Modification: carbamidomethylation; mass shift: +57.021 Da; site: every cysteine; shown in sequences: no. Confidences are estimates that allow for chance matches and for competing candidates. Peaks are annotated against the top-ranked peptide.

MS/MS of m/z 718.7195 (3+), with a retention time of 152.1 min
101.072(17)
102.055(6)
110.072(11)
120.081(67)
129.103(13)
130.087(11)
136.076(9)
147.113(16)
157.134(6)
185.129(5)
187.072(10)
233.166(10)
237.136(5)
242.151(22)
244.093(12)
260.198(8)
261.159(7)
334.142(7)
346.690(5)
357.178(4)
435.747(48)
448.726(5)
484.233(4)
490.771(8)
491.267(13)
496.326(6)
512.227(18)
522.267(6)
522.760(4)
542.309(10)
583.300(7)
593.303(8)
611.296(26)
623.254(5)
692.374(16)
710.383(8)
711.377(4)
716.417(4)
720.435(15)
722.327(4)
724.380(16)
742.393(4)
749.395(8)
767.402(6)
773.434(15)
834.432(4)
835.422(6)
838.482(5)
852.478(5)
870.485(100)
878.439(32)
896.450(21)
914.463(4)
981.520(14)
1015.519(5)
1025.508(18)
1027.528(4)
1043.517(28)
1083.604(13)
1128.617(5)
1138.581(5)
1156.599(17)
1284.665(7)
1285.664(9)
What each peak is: 147.113 [y1] | 260.198 [y2] | 496.326 [y4] | 716.417 [y6] | 773.434 [y7] | 870.485 [y8] | 435.747 [y8++] | 710.383 [b6] | 767.402 [b7] | 896.450 [b8] | 448.726 [b8++] | 1043.517 [b9] | 522.267 [b9++] | 1156.599 [b10] | 1284.665 [b11] | 129.103 [y1-H2O] | 130.087 [y1-NH3] | 981.520 [y9-NH3] | 491.267 [y9-NH3++] | 593.303 [b5-H2O] | 692.374 [b6-H2O] | 346.690 [b6-H2O++] | 749.395 [b7-H2O] | 878.439 [b8-H2O] | 1025.508 [b9-H2O] | 1138.581 [b10-H2O] | 102.055 [a1] | 1015.519 [a9] | 187.072 [int(GE)] | 233.166 [int(FL-CO)] | 237.136 [int(HV)] | 242.151 [int(LQ)] | 261.159 [int(FL)] | 334.142 [int(GEF)] | 512.227 [int(PGGYH)] | 611.296 [int(PGGYHV)] | 101.072 [Imm-Q] | 110.072 [Imm-H] | 120.081 [Imm-F] | 136.076 [Imm-Y] | 1285.664 [b11 isotope]
Hits:
* EPDRIVGEFLQPGGYHVLK [confident]
Mods: none | Error: +4.5 ppm | Matched intensity: 81% | Cleavages seen: 11 of 18 | Protein: Squalene monooxygenase (SQLE, Q14534) | Protein positions: 158-176 | Measured neutral mass: 2153.137 Da

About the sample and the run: The origin of the sample is Homo sapiens. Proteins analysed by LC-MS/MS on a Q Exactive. The sample: method: Q Exactive, LC-MS/MS. Enzyme: trypsin. The method of fragmentation was HCD.